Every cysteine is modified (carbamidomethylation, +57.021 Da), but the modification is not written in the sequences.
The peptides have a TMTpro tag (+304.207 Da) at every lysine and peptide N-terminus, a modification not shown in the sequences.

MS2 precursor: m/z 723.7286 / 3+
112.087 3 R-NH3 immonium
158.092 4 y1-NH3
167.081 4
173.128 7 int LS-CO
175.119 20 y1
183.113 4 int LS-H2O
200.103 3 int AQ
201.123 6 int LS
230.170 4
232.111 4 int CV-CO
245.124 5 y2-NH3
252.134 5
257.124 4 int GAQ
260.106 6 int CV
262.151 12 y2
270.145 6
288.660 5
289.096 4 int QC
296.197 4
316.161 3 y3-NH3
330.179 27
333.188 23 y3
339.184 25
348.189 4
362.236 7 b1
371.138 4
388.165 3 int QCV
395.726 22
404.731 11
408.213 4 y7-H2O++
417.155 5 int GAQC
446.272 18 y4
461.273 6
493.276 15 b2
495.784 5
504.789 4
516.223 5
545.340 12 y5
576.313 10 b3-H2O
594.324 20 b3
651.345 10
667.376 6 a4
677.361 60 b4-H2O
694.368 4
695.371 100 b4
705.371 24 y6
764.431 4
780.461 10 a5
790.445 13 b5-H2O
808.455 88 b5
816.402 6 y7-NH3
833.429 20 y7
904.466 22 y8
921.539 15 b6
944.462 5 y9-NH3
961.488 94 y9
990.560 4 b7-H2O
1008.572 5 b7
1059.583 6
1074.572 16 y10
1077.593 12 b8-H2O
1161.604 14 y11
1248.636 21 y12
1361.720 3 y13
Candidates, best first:
* GMTTLLSSLGAQCVIASR (prob. 0.99)
Modifications: only the fixed ones; Formula: C85[13C]7H162N24[15N]2O29S2; Backbone bonds with an ion: 17 of 17; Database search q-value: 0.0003; Source protein: 2,4-dienoyl-CoA reductase [(3E)-enoyl-CoA-producing], mitochondrial (DECR1, Q16698); Location: 74-91; Organism: Homo sapiens; Observed mass: 2168.164 Da; Order not fixed by the main ion series: none

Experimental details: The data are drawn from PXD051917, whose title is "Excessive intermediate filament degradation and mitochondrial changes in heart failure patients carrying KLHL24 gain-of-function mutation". Sample origin: Homo sapiens. For digestion, trypsin was used. Instrument and fragmentation method: Orbitrap Exploris 480, HCD.